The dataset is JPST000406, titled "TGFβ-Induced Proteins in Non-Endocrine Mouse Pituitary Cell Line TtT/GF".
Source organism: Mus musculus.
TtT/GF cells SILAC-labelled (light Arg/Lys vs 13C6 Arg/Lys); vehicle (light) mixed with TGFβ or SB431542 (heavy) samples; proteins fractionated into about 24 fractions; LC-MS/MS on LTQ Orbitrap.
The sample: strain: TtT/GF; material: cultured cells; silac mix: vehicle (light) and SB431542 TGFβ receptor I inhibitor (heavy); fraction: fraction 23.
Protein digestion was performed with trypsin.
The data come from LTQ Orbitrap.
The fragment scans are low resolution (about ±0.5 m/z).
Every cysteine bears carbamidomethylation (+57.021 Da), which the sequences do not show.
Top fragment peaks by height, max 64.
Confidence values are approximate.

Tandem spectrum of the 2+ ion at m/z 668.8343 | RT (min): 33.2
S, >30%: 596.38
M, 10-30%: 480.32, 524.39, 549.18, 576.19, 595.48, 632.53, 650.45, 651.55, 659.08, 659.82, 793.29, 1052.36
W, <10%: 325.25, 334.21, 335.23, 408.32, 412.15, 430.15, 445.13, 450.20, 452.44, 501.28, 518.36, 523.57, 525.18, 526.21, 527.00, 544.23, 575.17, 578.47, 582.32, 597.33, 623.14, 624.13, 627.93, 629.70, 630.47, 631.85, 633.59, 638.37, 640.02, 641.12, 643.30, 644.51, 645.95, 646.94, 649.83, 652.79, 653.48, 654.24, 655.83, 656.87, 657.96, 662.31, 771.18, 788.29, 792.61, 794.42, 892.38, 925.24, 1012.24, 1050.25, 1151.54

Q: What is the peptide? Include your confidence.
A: GQVCVMIHSGSR(+6.02) (confidence 99%)

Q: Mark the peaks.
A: {"412.15": "y4+", "445.13": "b4+", "526.21": "b5-H2O+", "527.00": "b5-NH3+ or y9++", "544.23": "b5+", "549.18": "y5+", "576.19": "y10++", "659.82": "precursor-H2O++", "662.31": "y6+", "771.18": "b7-NH3+", "788.29": "b7+", "793.29": "y7+", "794.42": "y7+ M+1", "892.38": "y8+", "925.24": "b8+", "1012.24": "b9+", "1052.36": "y9+ or b10-NH3+", "1151.54": "y10+"}

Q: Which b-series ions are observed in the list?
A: b4, b5, b7, b8 and b9.

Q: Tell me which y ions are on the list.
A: y4, y5, y6, y7, y8 and y10.

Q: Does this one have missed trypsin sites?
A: Zero.